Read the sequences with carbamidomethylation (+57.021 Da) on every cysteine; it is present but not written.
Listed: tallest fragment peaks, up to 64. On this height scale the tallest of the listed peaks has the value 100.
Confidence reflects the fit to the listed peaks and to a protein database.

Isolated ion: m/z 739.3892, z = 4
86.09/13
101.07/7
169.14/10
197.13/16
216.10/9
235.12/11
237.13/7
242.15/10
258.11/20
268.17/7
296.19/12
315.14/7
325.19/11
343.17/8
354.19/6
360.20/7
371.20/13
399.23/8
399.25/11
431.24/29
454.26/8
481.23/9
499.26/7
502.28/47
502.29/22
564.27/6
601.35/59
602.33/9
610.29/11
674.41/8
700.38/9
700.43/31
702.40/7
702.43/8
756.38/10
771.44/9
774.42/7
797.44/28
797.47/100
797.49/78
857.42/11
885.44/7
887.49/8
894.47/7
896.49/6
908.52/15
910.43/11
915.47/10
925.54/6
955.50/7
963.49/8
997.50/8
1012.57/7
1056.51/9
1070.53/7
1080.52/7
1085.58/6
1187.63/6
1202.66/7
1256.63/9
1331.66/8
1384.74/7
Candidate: EGALQEGATAQGQPHSGPLLSQPVVAAAGGR - 0.90
PTMs: none
Formula: C125H204N40O43
Calculated monoisotopic mass: 2953.5006 Da
Error: +9.2 ppm
Explained intensity: 55%
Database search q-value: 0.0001
Observed mass: 2953.528 Da
Interpreted peaks: 86.09 [Imm-L/I]; 216.10 [SQ internal]; 235.12 [PH internal]; 258.11 [b3]; 325.19 [QPV internal]; 343.17 [y4-NH3]; 360.20 [y4]; 371.20 [b4]; 399.23 [y9^2]; 431.24 [y5]; 481.23 [b5-H2O]; 499.26 [b5]; 502.28 [y6]; 601.35 [y7]; 610.29 [b6-H2O]; 700.43 [y8]; 797.47 [y9]; 857.42 [b9]; 908.52 [y10-NH3]; 910.43 [b10-H2O]; 915.47 [b19^2]; 925.54 [y10]; 963.49 [b20-NH3^2]; 1012.57 [y11]; 1056.51 [b11]; 1070.53 [b22-H2O^2]; 1384.74 [y29^2]

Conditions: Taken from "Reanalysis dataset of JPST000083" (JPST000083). The sample was prepared from Homo sapiens. Recorded for this sample: strain: 414C2 induced pluripotent stem cell line; material: cells. The enzyme used for digestion was trypsin. MS used: TripleTOF 5600.